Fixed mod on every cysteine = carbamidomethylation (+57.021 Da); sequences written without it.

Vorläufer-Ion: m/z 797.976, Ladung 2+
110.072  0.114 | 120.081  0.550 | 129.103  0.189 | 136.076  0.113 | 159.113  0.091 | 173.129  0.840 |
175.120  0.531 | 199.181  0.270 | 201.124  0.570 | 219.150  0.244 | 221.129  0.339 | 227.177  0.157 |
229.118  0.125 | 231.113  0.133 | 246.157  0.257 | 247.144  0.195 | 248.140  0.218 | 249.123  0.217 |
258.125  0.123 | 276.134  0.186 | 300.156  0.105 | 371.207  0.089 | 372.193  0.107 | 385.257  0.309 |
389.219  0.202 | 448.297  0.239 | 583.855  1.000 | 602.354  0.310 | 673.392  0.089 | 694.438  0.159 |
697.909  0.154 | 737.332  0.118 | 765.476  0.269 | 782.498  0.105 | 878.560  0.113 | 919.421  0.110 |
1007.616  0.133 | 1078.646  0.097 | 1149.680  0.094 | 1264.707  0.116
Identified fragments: 173.13 is a2 | 175.12 is y1 | 199.18 is IL-CO internal | 201.12 is b2 | 227.18 is IL internal | 229.12 is LD internal | 300.16 is LDA internal | 385.26 is y3 | 448.30 is y8^2 | 583.86 is y11^2 | 694.44 is y6-NH3 | 697.91 is y13^2 | 765.48 is y7-NH3 | 782.50 is y7 | 878.56 is y8-NH3 | 1078.65 is y10-NH3 | 1149.68 is y11-NH3 | 1264.71 is y12-NH3
Peptide: SILDAAEIAGLRPLR
Estimated confidence: 90%
Backbone bonds with an ion: 6 of 14
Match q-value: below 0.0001
Precursor neutral mass: 1593.937 Da
Residues whose order the peaks leave open: S1-I2, L3-D4, A5-E7, A9-R12, P13-L14

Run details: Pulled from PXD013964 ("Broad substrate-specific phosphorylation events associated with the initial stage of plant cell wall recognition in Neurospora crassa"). The specimen is from Neurospora crassa. The digesting enzyme was trypsin. The measurements were made on Q Exactive.